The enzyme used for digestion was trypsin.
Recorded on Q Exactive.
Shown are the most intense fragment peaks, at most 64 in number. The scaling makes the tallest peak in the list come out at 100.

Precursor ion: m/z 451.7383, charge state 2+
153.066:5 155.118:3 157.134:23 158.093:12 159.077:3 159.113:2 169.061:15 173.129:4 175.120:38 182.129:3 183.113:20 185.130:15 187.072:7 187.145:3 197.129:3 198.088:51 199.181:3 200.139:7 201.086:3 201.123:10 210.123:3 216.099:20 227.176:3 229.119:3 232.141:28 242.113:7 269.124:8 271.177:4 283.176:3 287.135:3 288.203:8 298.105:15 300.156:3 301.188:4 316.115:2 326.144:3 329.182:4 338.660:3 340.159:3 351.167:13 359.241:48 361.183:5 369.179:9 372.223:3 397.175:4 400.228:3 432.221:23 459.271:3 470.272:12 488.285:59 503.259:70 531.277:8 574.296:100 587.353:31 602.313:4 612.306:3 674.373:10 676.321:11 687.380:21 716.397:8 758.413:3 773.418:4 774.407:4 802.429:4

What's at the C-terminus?
Arginine [R].

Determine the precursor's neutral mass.
901.462 Da = 2 × (m/z − 1.00728).

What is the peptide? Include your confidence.
GSALAAAEGR, 99%

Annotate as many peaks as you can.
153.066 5 ?
155.118 3 ?
157.134 23 int. AL-CO
158.093 12 y1-NH3
159.077 3 int. SA
159.113 2 ?
169.061 15 int. EG-H2O
173.129 4 ?
175.120 38 y1
182.129 3 ?
183.113 20 ?
185.130 15 int. AL
187.072 7 int. EG
187.145 3 ?
197.129 3 ?
198.088 51 b3-H2O
199.181 3 ?
200.139 7 ?
201.086 3 int. AE
201.123 10 ?
210.123 3 ?
216.099 20 b3
227.176 3 ?
229.119 3 ?
232.141 28 y2
242.113 7 ?
269.124 8 ?
271.177 4 ?
283.176 3 ?
287.135 3 ?
288.203 8 ?
298.105 15 ?
300.156 3 ?
301.188 4 a4
316.115 2 ?
326.144 3 ?
329.182 4 b4
338.660 3 ?
340.159 3 ?
351.167 13 ?
359.241 48 ?
361.183 5 y3
369.179 9 ?
372.223 3 ?
397.175 4 ?
400.228 3 ?
432.221 23 y4
459.271 3 ?
470.272 12 ?
488.285 59 ?
503.259 70 y5
531.277 8 ?
574.296 100 y6
587.353 31 ?
602.313 4 ?
612.306 3 ?
674.373 10 ?
676.321 11 ?
687.380 21 y7
716.397 8 ?
758.413 3 y8
773.418 4 ?
774.407 4 ?
802.429 4 ?

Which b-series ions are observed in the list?
b3 and b4.